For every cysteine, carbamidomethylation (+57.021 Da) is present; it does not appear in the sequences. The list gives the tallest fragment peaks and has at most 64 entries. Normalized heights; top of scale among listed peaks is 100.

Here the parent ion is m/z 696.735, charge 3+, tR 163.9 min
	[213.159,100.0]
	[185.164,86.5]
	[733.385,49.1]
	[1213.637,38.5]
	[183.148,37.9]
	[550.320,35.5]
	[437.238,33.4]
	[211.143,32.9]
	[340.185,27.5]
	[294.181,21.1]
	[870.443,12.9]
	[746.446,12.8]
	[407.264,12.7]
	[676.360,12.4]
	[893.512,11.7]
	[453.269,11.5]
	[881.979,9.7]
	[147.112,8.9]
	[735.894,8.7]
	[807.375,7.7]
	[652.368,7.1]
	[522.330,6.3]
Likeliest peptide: LVLPPLELPVFHGPGN(deam)LFK
Confidence in the match: 0.95
Bond coverage: 9 of 18; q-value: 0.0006; Measured neutral mass: 2087.183 Da; Residues whose order the peaks leave open: L1-V2, P4-L8, P9-F11, P14-N16
Assigned peaks: 147.112 y1, 294.181 y2, 407.264 y3, 676.360 y6, 733.385 y7, 870.443 y8, 1213.637 y11, 881.979 y16++, 213.159 b2, 746.446 b14-H2O++, 185.164 a2, 183.148 LP-CO internal, 211.143 LP internal, 340.185 PLE internal, 437.238 PPLE internal, 453.269 PLEL internal, 550.320 PPLEL internal

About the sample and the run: Digestion: trypsin. The instrument was Q Exactive Plus.